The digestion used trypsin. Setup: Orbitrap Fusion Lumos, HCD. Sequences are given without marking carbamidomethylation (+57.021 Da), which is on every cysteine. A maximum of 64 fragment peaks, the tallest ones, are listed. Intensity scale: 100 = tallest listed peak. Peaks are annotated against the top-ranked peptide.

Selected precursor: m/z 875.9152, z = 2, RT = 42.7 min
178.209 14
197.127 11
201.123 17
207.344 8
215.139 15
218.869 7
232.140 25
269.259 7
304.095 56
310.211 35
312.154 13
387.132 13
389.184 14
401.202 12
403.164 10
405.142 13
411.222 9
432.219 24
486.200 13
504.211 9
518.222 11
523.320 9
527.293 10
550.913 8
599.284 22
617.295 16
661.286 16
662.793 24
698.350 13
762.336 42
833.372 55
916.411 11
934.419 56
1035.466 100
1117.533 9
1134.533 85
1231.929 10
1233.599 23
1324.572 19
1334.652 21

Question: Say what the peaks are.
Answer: {"232.140": "y2", "432.219": "y4", "661.286": "y6", "762.336": "y7", "833.372": "y8", "934.419": "y9", "1035.466": "y10", "1134.533": "y11", "1233.599": "y12", "1334.652": "y13", "304.095": "b3", "518.222": "b5", "617.295": "b6", "916.411": "y9-H2O", "599.284": "b6-H2O", "698.350": "b7-H2O", "197.127": "IT-H2O internal", "201.123": "TV internal", "215.139": "IT internal"}

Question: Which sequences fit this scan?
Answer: GMDITVVTTATNDAEGR [99%]

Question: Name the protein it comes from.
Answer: Large ribosomal subunit protein uL5 (rplE, A0QSG1), residues 158 to 174.